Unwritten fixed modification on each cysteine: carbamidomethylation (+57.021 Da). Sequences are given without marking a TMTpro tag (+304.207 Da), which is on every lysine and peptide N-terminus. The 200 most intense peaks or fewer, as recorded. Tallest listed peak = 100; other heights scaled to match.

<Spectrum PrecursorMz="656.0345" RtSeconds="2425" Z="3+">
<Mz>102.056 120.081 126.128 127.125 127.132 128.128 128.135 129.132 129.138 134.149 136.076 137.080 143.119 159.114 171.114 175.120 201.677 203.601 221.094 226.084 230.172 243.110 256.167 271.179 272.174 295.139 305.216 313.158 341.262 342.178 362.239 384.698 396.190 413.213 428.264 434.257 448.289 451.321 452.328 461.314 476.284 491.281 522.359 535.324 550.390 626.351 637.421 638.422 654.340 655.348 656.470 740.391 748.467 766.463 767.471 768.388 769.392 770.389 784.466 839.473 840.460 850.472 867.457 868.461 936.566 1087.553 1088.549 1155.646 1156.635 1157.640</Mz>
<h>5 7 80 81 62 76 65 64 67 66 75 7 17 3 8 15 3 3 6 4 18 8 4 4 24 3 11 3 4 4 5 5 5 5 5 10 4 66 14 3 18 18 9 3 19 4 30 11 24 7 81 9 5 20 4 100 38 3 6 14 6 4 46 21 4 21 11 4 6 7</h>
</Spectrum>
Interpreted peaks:
451.321: y1 +K
550.390: y2 +V
637.421: y3 +S
766.463: y4 +E
936.566: y6 +GI
434.257: b1 +E
491.281: b2 +G
654.340: b3 +Y
768.388: b4 +N
867.457: b5 +V
1087.553: b7 +YG
626.351: a3
740.391: a4
143.119: int(GI-28)
171.114: int(GI)
221.094: int(GY)
102.056: immonium E
136.076: immonium Y
305.216: intact tag
126.128: reporter
127.125: reporter
127.132: reporter
128.128: reporter
128.135: reporter
129.132: reporter
129.138: reporter
134.149: reporter
137.080: immonium Y 13C
452.328: y1 13C
638.422: y3 13C
655.348: b3 13C
767.471: y4 13C
769.392: b4 13C
770.389: b4 13C2
868.461: b5 13C
1088.549: b7 13C
First choice: EGYNVYGIESVK (confidence 0.99)
Mods: only the fixed ones; Precursor mass error: +5.7 ppm; Intensity explained: 79%; Bond coverage: 11 of 11; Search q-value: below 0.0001; Observed mass: 1965.082 Da; Residues whose order the peaks leave open: none

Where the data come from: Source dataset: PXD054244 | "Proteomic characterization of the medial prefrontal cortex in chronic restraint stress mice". The sample was prepared from Mus musculus. Recorded for this sample: material: medial prefrontal cortex. The protease here was trypsin. The mass spectrometer was Orbitrap Fusion Lumos.